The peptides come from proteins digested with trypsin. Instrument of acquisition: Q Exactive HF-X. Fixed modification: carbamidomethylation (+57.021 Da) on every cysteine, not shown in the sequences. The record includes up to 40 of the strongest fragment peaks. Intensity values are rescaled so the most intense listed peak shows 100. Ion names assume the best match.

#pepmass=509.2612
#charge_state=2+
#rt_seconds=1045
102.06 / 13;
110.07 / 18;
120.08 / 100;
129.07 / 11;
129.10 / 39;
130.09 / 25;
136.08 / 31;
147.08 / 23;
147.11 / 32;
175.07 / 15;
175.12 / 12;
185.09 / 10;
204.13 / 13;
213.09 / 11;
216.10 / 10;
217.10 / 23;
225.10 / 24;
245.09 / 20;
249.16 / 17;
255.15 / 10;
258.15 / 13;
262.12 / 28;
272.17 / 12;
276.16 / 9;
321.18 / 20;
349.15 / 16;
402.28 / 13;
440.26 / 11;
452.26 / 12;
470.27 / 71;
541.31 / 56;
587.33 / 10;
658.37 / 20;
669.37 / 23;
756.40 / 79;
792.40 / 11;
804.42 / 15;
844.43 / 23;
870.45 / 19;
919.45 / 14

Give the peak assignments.
mz,ion
120.08,F immonium
175.12,y1
216.10,internal SQ
245.09,b2-NH3
255.15,y2-NH3
262.12,b2
272.17,y2
349.15,b3
452.26,y4-H2O
470.27,y4
541.31,y5
669.37,y6
756.40,y7
870.45,y8

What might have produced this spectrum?
FNSQAPTPR [confident, 99%]

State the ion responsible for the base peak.
The signal at m/z 120.08 corresponds to F immonium, namely the immonium ion of phenylalanine.

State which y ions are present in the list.
y1, y2, y4, y5, y6, y7 and y8.

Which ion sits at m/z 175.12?
The ion y1 accounts for m/z 175.12: the last residue (R), charge 1+.